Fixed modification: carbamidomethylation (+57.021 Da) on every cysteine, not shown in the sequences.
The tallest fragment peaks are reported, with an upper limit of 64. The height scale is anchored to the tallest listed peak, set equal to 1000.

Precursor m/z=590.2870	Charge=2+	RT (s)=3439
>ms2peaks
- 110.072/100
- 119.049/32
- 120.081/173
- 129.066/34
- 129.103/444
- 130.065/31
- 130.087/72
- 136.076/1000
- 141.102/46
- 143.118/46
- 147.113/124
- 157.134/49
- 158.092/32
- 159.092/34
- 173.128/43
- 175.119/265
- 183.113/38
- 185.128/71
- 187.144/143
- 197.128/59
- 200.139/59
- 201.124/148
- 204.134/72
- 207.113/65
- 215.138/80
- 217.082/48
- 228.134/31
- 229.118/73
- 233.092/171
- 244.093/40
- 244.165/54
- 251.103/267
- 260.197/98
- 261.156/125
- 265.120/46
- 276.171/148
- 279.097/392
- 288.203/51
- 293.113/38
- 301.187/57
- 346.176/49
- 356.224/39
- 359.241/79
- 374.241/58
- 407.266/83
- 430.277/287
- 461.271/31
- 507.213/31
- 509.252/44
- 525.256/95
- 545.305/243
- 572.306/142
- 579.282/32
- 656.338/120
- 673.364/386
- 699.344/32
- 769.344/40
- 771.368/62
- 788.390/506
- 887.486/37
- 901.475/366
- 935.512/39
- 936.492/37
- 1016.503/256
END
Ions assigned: y1 +R at 175.119, y2 +I at 288.203, y3 +A at 359.241, y4 +A at 430.277, y5 +D at 545.305, y6 +Q at 673.364, y7 +D at 788.390, y8 +L at 901.475, y9 +D at 1016.503, b2 +YD at 279.097, b4 +LD at 507.213, y1-17 at 158.092, y6-17 at 656.338, y7-17 at 771.368, a2 at 251.103, internal AI-28 at 157.134, internal AI at 185.128, internal DL-28 at 201.124, internal DL at 229.118, internal DQ at 244.093, Y immonium at 136.076
Sequence: YDLDQDAAIR 99%
Mods: none
Bonds covered: 9 of 9
Protein match: Voltage-dependent anion-selective channel (GEV33_012899, A0A8J6H801)
Protein positions: 348-357
Order not shown by the fragments: none

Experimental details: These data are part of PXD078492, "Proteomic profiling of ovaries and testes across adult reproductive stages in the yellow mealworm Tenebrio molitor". The sample under study is from Tenebrio molitor. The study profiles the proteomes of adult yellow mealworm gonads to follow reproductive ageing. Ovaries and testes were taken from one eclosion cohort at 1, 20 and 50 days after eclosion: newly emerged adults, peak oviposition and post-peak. Recorded for this sample: material: ovary; time: 1 days post-eclosion. Protease: trypsin. Mass spectrometer Q Exactive HF, fragmentation HCD.